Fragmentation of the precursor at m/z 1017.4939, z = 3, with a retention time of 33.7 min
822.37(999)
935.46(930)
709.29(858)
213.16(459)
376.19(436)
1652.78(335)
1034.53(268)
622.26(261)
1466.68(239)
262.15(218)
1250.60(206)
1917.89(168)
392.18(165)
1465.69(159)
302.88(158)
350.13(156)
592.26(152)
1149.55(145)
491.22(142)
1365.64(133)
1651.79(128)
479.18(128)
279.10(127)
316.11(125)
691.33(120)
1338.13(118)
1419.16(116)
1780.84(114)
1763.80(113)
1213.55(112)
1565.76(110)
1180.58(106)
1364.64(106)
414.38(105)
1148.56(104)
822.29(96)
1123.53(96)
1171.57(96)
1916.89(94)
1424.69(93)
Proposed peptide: VLYDAEISQIHQSVTDTN(+0.98)VILSMDNSR picked at isotope +1 - very likely, 90%
Modifications: deamidation on N18; Intensity explained: 83%; Protein: Keratin, type II cytoskeletal 2 epidermal (KRT2, P35908); Location: 315-341; Protein's organism: Homo sapiens; Order taken from the database: V1-L2, Y3-E6, S8-I10, S26-R27
Peaks accounted for:
213.16 b2
262.15 y2
279.10 int. YD
316.11 int. DAE
350.13 int. YDA
376.19 y3
392.18 int. LYD
479.18 int. YDAE
491.22 y4
622.26 y5
691.33 b6
709.29 y6
822.37 y7
935.46 y8
1034.53 y9
1123.53 y20(2+)
1149.55 y10
1171.57 y21-NH3(2+)
1250.60 y11
1365.64 y12
1419.16 y25(2+)
1466.68 y13
1565.76 y14
1652.78 y15
1763.80 y16-NH3
1780.84 y16
1917.89 y17

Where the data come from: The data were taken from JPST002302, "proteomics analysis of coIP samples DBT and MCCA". Sample: Mus musculus. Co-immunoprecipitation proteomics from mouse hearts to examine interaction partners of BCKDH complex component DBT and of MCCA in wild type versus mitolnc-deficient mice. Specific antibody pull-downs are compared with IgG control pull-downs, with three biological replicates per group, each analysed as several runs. Conditions of this sample: treatment: anti-DBT antibody pull-down. Proteolytic enzyme: trypsin. The fragmentation method was HCD, and the measurements were made on Q Exactive.